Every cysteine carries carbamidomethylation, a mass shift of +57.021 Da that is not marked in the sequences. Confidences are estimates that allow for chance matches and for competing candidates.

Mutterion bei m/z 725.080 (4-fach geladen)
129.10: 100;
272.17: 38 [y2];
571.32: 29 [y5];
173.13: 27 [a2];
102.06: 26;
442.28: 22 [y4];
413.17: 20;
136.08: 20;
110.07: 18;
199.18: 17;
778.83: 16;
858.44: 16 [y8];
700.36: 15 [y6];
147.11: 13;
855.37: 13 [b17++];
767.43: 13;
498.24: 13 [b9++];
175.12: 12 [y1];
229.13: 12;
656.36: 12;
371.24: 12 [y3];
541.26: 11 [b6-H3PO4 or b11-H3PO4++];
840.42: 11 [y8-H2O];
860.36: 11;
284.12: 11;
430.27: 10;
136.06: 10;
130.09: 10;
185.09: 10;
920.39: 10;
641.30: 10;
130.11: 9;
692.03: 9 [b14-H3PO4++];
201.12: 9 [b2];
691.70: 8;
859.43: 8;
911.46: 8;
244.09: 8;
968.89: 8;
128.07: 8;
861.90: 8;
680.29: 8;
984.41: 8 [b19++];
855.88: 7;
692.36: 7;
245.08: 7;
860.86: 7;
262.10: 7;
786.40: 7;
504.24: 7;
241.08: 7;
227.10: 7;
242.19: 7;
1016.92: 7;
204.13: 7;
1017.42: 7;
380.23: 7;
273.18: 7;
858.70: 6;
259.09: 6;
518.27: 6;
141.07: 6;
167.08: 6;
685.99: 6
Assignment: SLS[Phospho]SSPVKKANDGEGGDEEAGTEEAVPR selected as M+1, 0.90
Backbone bonds with an ion: 11 of 27
Measured neutral mass: 2896.291 Da (M+1 peak)

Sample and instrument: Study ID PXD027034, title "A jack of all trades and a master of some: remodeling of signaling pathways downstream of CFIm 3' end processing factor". Taxonomy: Homo sapiens. Sample conditions: material: cultured cells (cell line). Analysis was carried out on Q Exactive HF. Fragment m/z values are accurate only to about 0.5.